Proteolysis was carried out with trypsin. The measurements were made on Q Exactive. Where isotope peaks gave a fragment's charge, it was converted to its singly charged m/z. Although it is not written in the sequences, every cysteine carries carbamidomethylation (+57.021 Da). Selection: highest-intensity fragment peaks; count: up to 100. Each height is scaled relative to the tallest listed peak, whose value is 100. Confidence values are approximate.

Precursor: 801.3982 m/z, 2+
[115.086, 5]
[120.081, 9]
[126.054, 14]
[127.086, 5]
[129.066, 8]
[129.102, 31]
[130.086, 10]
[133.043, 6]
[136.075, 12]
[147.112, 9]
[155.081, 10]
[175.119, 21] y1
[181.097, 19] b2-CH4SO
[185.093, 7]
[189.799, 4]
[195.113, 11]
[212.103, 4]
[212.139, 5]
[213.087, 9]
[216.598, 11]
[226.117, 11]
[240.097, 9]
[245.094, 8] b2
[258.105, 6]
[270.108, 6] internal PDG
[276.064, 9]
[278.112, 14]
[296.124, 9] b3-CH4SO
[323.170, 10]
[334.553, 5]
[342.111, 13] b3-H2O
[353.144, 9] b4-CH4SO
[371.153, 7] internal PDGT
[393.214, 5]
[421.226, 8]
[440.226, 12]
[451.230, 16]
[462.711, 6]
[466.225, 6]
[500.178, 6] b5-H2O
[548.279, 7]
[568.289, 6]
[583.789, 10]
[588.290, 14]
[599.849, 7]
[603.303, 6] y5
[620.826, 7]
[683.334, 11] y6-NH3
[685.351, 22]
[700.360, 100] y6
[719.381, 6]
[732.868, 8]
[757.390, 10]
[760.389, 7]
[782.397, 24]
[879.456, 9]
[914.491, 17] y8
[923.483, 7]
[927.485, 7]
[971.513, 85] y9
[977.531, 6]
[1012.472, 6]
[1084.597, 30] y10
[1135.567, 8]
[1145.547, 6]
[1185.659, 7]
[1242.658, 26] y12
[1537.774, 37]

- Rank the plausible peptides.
  M(ox)PDGTLGLTPPTTER
Estimated confidence: highly likely, 95%

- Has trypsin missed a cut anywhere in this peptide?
  No missed sites.

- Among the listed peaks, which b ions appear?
  b2.